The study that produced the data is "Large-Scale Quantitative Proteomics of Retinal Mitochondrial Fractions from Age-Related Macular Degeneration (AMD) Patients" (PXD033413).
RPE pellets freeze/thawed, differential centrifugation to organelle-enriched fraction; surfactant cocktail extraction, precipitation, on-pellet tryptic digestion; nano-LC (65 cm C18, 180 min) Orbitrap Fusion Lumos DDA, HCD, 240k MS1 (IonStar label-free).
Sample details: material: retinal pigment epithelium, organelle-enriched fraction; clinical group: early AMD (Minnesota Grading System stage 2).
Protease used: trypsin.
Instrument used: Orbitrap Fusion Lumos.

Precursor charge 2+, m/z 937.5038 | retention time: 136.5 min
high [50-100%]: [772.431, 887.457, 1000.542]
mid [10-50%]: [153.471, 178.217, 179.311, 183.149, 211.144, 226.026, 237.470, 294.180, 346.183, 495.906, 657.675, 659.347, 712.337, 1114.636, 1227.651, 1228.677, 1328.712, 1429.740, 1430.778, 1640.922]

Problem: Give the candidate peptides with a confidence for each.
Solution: FSPLTTNLIN(deam)LLAENGR
Confidence: 99%
Also possible: none

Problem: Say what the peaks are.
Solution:
mz,ion
183.149,internal-PL-CO
211.144,internal-PL
346.183,y3
659.347,y6
772.431,y7
887.457,y8
1000.542,y9
1328.712,y12

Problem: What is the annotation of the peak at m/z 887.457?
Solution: mz=887.457; ion=y8; description=the last 8 residues (NLLAENGR), charge 1+

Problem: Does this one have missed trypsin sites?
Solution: None present.

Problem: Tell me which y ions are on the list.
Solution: y3, y6, y7, y8, y9 and y12.